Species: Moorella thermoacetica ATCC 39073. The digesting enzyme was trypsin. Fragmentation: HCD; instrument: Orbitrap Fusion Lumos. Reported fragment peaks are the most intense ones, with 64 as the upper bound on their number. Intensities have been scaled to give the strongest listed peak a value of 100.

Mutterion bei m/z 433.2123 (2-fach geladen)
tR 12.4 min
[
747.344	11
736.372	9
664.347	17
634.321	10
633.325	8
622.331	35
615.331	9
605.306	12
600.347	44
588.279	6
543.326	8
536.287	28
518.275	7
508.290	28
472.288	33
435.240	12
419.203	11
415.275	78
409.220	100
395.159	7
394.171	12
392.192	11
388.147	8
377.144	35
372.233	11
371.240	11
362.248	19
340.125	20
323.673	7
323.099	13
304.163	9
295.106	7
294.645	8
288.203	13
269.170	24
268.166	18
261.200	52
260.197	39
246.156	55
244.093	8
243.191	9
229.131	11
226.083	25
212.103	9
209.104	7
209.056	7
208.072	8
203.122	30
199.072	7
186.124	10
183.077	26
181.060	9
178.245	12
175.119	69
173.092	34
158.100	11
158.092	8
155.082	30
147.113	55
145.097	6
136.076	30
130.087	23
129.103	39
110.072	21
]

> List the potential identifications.
  ENNVYAR - almost certain

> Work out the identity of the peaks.
136.08: Y immonium; 158.09: y(1)-NH3; 175.12: y(1); 226.08: b(2)-H2O; 229.13: y(2)-NH3; 244.09: b(2); 246.16: y(2); 340.13: b(3)-H2O; 392.19: y(3)-NH3; 409.22: y(3); 508.29: y(4); 605.31: y(5)-NH3; 622.33: y(5); 736.37: y(6)